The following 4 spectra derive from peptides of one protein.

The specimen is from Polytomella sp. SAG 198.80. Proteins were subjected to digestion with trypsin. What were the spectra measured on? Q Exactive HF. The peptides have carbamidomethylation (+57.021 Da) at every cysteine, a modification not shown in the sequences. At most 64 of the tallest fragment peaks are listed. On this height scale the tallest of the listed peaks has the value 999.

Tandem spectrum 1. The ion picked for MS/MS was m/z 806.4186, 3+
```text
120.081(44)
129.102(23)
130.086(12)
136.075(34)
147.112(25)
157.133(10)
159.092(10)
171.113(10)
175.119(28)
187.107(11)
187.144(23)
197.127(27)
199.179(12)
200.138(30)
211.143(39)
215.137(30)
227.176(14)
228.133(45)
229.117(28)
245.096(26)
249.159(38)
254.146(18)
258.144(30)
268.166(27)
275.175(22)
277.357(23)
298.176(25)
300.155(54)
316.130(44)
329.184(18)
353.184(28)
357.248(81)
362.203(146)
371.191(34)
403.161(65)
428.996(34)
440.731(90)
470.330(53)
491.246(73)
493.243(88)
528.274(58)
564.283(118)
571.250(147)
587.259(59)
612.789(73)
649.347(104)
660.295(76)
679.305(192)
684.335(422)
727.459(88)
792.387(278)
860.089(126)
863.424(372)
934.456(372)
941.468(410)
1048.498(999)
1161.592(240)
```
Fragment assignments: 147.112 y1 +K, 275.175 y2 +Q, 362.203 y3 +S, 493.243 y4 +M, 564.283 y5 +A, 679.305 y6 +D, 792.387 y7 +L, 863.424 y8 +A, 934.456 y9 +A, 1048.498 y10 +N, 1161.592 y11 +L, 258.144 b3 +SGL, 660.295 b7, 941.468 b10 +PAL, 129.102 y1-H2O, 130.086 y1-NH3, 171.113 int(GL), 187.144 int(LT-CO), 197.127 int(LT-H2O), 199.179 int(LL-CO), 200.138 int(LN-CO), 211.143 int(LP), 215.137 int(LT), 227.176 int(LL), 228.133 int(LN), 229.117 int(LD), 245.096 int(PM(ox)), 268.166 int(GLP), 300.155 int(ALD), 316.130 int(PM(ox)A), 371.191 int(AALD), 403.161 int(PM(ox)AS), 571.250 int(PM(ox)ASPA)
Top candidate: SGLPM(ox)ASPALLTTLNAALDAMSQK
P(correct): 98%

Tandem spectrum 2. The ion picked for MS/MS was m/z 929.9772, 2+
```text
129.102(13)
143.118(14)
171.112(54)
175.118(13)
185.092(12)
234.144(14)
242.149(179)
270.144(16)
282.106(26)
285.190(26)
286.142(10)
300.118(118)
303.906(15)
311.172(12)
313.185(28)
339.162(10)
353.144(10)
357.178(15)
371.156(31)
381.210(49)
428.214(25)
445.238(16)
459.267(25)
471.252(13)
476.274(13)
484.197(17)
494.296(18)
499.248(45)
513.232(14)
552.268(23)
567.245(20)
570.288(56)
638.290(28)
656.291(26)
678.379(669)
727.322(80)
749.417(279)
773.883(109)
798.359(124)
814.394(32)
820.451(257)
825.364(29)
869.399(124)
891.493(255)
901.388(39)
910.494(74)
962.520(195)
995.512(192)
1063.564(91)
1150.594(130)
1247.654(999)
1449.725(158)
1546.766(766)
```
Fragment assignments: 234.144 y2 +SK, 381.210 y3 +F, 494.296 y4 +L, 678.379 y6 +PS, 749.417 y7 +A, 820.451 y8 +A, 891.493 y9 +A, 962.520 y10 +A, 1063.564 y11 +T, 1150.594 y12 +S, 1247.654 y13 +P, 1449.725 y15 +SD, 1546.766 y16 +P, 773.883 y16++, 171.112 b2 +AV, 242.149 b3 +A, 313.185 b4 +A, 129.102 y1-H2O, 143.118 a2, 285.190 a4, 185.092 int(PS), 282.106 int(PSD-H2O), 300.118 int(PSD), 311.172 int(AAAP), 371.156 int(APSD), 428.214 int(PSTAA), 499.248 int(PSTAAA)
Top candidate: AVAAPSDPSTAAAAPSLFSK
P(correct): 99%

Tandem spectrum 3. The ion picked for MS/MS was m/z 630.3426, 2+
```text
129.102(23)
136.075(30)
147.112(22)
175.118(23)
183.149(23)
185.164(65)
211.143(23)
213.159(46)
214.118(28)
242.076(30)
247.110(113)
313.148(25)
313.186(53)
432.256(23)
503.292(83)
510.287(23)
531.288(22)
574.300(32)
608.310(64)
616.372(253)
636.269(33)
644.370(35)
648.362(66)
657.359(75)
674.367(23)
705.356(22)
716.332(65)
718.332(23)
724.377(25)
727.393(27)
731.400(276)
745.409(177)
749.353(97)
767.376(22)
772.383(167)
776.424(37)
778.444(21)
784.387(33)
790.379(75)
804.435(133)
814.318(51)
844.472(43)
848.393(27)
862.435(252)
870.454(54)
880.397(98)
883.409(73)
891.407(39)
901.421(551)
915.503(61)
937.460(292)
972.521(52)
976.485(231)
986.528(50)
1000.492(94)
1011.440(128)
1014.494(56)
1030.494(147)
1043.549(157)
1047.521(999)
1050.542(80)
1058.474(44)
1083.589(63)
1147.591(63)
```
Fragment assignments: 175.118 y1 +R, 432.256 y4 +SIG, 503.292 y5 +A, 616.372 y6 +L, 731.400 y7 +D, 862.435 y8 +M, 976.485 y9 +N, 1047.521 y10 +A, 213.159 b2 +LV, 1030.494 y10-NH3, 185.164 a2
Top candidate: LVANMDLASIGR
P(correct): 99%
Probably co-isolated: SANVVHPVPAAVEGLEGLK (3+, m/z 629.68): 147.112 y1, 608.310 b6, 745.409 y7, 804.435 b8, 844.472 y8, 972.521 b10

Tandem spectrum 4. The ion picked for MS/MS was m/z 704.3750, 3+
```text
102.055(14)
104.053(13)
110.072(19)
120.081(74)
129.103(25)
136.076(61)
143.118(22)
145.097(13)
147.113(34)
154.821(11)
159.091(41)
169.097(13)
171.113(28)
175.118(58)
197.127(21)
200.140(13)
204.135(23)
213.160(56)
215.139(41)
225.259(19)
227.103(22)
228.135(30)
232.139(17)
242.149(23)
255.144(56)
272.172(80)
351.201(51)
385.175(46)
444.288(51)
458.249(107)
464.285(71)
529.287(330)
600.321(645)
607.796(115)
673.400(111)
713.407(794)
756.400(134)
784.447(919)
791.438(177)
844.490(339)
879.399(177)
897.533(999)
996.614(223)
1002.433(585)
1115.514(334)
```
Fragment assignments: 175.118 y1 +R, 272.172 y2 +P, 458.249 y3 +W, 529.287 y4 +A, 600.321 y5 +A, 713.407 y6 +L, 784.447 y7 +A, 897.533 y8 +L, 1002.433 b11, 1115.514 b12 +L, 255.144 y2-NH3, 169.097 b2-H2O, 213.160 int(LV), 227.103 int(PE), 102.055 imm(E), 159.091 imm(W)
Top candidate: VSSPEGSSAEALVLALAAWPR
P(correct): 99%

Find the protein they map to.
Uncharacterized protein (PPAR00522_LOCUS9930, A0A7S0V052, Polytomella parva).

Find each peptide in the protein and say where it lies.
SGLPMASPALLTTLNAALDAMSQK (169-192), VSSPEGSSAEALVLALAAWPR (231-251), AVAAPSDPSTAAAAPSLFSK (335-354), LVANMDLASIGR (635-646).

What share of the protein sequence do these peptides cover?
Coverage by residue: 77 of 1057 (7%).